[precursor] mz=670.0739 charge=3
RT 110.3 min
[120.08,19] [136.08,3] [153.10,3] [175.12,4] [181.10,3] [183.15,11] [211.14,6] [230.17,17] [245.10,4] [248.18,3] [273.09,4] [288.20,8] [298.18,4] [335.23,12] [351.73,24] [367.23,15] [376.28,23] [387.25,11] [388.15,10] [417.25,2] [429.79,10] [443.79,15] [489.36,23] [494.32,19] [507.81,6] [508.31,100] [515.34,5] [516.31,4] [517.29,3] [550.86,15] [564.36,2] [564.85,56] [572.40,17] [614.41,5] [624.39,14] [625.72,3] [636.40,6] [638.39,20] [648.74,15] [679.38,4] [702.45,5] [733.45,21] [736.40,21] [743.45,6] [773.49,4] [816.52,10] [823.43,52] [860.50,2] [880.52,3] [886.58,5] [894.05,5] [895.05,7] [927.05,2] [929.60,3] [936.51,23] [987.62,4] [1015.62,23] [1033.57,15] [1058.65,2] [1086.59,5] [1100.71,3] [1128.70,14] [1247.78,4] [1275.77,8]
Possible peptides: {"[TMT6plex]-K[TMT6plex]DALELFPM[Oxidation]LK[TMT6plex]": "near certain, 99%"}
Modifications: a TMT 6/10/11-plex tag on the N-terminus, a TMT 6/10/11-plex tag on K1, oxidation on M9 and a TMT 6/10/11-plex tag on K11
Precursor mass error: -2.4 ppm
Matched intensity: 63%
Protein: Glycerol-3-phosphate dehydrogenase (Gpo1, Q7K569)
Taxon: Drosophila melanogaster
Annotation: 376.28 (y1) | 489.36 (y2) | 636.40 (y3) | 733.45 (y4) | 367.23 (y4^2+) | 880.52 (y5) | 702.45 (b2) | 351.73 (b2^2+) | 773.49 (b3) | 387.25 (b3^2+) | 886.58 (b4) | 443.79 (b4^2+) | 1015.62 (b5) | 508.31 (b5^2+) | 1128.70 (b6) | 564.85 (b6^2+) | 1275.77 (b7) | 638.39 (b7^2+) | 572.40 (y3-CH4SO) | 335.23 (y4-CH4SO^2+) | 816.52 (y5-CH4SO) | 929.60 (y6-CH4SO) | 1058.65 (y7-CH4SO) | 987.62 (a5) | 1100.71 (a6) | 1247.78 (a7) | 648.74 (precursor-CH4SO^3+) | 245.10 (internal PM[Oxidation]) | 120.08 (F immonium) | 230.17 (intact tag)

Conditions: Taxon: Drosophila melanogaster. The sample: run type: fraction series; strain: w1118; material: thorax (skeletal muscle), male; mixed conditions: age 1 week and 8 weeks; fraction: 12. Proteolysis: trypsin. Tandem mass spectra were obtained on Orbitrap Fusion by means of HCD fragmentation.